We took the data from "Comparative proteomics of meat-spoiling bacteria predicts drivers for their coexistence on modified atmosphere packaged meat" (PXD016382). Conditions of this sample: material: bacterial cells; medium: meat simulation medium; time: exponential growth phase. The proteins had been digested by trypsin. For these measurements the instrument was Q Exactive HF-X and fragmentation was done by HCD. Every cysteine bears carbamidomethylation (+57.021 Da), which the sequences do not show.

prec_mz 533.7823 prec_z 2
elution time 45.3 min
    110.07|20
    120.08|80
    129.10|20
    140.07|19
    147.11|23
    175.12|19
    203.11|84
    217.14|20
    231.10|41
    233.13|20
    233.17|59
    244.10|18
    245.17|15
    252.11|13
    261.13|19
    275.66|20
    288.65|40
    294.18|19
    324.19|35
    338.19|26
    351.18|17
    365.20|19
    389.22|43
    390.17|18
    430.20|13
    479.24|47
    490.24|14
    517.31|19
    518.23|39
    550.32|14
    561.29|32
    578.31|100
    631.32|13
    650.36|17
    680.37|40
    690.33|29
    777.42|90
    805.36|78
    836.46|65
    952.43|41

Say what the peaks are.
120.08 → Imm-F
129.10 → y1-H2O
147.11 → y1
203.11 → a2
231.10 → b2
294.18 → y2
430.20 → internal-ESVN
650.36 → y5
836.46 → y7

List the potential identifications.
1) TESVNELFK (high)
Probably co-isolated: IFDEAWER, 2+, precursor 533.26. Ions: y1 175.12, y3 490.24, y4 561.29, y5 690.33, y6 805.36, y7 952.43